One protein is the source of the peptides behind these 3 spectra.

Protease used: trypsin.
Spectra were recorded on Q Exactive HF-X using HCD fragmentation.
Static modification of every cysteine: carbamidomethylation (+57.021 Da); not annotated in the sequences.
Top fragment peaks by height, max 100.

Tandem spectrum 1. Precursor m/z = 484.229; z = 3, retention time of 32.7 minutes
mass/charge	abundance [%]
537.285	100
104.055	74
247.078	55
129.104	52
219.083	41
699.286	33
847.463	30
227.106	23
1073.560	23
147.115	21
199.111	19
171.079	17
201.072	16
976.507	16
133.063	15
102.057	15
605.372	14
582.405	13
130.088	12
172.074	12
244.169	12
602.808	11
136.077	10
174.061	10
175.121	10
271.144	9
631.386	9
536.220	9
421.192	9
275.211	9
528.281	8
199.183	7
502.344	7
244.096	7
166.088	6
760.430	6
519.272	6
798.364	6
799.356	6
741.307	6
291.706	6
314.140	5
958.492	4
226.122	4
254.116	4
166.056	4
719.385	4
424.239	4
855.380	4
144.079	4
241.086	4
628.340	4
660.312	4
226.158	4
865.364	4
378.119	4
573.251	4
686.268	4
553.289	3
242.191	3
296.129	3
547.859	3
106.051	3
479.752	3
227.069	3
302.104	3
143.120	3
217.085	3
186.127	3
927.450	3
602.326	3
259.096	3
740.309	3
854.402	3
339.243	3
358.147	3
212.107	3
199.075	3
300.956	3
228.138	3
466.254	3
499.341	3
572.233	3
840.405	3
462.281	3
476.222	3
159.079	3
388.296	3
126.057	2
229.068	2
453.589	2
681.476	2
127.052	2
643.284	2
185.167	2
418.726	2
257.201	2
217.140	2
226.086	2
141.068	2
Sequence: MDMPESEENLKK
Match confidence: near certain, 99%
Fragment ions:
mz,ion
102.057,Imm-E
104.055,Imm-M
129.104,y1-H2O
130.088,y1-NH3
147.115,y1
199.075,internal-ES-H2O
199.111,internal-PE-CO
217.085,internal-ES
219.083,a2
226.086,internal-EN-H2O
227.106,internal-PE
228.138,internal-NL
229.068,b2-H2O
241.086,internal-EE-H2O
242.191,internal-LK
244.096,internal-EN
247.078,b2
257.201,y2-H2O
259.096,internal-EE
275.211,y2
296.129,internal-PES-H2O
314.140,internal-PES
358.147,internal-MPE
378.119,b3
388.296,y3
424.239,y7++
479.752,y8-H2O++
502.344,y4
528.281,y9-H2O++
537.285,y9++
602.808,y10++
631.386,y5
686.268,internal-PESEEN
760.430,y6
847.463,y7
958.492,y8-H2O
976.507,y8
1073.560,y9
Apparently also in the isolation window: NGVYDMDR, 2+, precursor 485.21. Ions: b2 172.074, y1 175.121, b3 271.144, y3 421.192, y4 536.220, y5 699.286, y7 855.380

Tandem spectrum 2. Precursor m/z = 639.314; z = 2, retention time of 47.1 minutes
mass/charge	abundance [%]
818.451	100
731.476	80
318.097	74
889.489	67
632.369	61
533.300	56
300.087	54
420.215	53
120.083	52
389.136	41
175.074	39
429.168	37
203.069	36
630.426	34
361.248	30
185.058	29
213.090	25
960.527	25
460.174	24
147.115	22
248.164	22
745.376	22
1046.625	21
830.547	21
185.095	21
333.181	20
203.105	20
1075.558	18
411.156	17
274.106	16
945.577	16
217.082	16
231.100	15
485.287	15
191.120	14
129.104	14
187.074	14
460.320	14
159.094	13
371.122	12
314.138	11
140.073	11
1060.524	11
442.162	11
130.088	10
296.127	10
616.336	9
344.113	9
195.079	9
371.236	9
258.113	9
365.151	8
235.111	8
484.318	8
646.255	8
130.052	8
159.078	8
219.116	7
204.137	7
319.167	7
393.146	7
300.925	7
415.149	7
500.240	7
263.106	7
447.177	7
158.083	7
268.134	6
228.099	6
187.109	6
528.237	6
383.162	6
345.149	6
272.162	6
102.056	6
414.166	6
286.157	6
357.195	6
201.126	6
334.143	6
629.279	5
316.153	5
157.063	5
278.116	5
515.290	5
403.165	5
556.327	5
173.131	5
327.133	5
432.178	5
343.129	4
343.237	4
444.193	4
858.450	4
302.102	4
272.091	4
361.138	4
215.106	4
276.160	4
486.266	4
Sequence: DSDAAWVLSGEK
Match confidence: near certain, 99%
Fragment ions:
mz,ion
102.056,Imm-E
129.104,y1-H2O
130.088,y1-NH3
147.115,y1
159.078,internal-DA-CO
159.094,Imm-W
173.131,internal-LS-CO
175.074,a2
185.058,b2-H2O
187.074,internal-DA
201.126,internal-LS
203.069,b2
258.113,internal-DAA
274.106,internal-SDA
276.160,y2
286.157,internal-WV
300.087,b3-H2O
316.153,y3-NH3
318.097,b3
333.181,y3
357.195,internal-AWV
361.138,a4
371.122,b4-H2O
389.136,b4
420.215,y4
432.178,a5
442.162,b5-H2O
444.193,internal-DAAW
460.174,b5
515.290,y5-H2O
533.300,y5
632.369,y6
646.255,b6
818.451,y7
889.489,y8
960.527,y9
1075.558,y10
Apparently also in the isolation window: AFDSIEMPVNR, 2+, precursor 639.82. Ions: b2 219.116, b3 334.143, y4 485.287, y5 616.336, y6 745.376, y9 1060.524

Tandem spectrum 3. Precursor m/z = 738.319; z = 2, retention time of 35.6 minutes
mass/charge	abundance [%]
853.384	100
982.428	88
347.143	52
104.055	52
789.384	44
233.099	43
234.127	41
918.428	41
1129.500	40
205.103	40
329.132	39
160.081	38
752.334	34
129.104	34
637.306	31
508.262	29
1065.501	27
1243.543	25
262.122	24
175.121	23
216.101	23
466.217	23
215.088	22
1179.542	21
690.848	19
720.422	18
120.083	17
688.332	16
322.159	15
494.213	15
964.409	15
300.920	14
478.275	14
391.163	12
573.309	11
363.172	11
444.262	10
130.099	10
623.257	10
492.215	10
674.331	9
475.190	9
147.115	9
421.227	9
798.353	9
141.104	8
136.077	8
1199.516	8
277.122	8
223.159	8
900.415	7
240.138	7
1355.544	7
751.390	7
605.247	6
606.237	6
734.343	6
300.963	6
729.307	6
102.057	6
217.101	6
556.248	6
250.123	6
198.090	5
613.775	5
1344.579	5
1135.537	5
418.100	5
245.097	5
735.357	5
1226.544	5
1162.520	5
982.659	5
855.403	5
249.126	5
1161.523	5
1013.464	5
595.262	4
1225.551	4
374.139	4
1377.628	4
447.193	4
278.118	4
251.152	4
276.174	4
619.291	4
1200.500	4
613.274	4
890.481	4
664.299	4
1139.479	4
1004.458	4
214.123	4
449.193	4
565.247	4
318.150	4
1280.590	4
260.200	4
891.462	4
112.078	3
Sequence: MTNFETDESVM[Oxidation]R
Match confidence: near certain, 99%
Fragment ions:
mz,ion
102.057,Imm-E
104.055,Imm-M
120.083,Imm-F
175.121,y1
198.090,internal-TN-H2O
205.103,a2
215.088,b2-H2O
216.101,internal-TN
233.099,b2
234.127,internal-NF-CO
249.126,internal-FE-CO
262.122,internal-NF
277.122,internal-FE
322.159,y2
329.132,b3-H2O
347.143,b3
363.172,internal-TNF
421.227,y3
444.262,y4-CH4SO
466.217,a4
492.215,internal-TNFE
494.213,b4
508.262,y4
556.248,y9-H2O++
573.309,y5-CH4SO
595.262,a5
605.247,b5-H2O
606.237,b5-NH3
613.274,y10-H2O++
613.775,y10-H2O++ isotope
619.291,y5-H2O
623.257,b5
637.306,y5
688.332,y6-CH4SO
752.334,y6
789.384,y7-CH4SO
853.384,y7
918.428,y8-CH4SO
964.409,y8-H2O
982.428,y8
1065.501,y9-CH4SO
1129.500,y9
1179.542,y10-CH4SO
1243.543,y10
1280.590,y11-CH4SO

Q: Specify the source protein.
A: GTPase Obg (obgE, A0A2R7ZZN9, Carnobacterium divergens).

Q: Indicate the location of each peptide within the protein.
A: MDMPESEENLKK (286-297), DSDAAWVLSGEK (372-383), MTNFETDESVMR (390-401).

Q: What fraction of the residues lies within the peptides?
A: 36 of 437 residues covered (8%).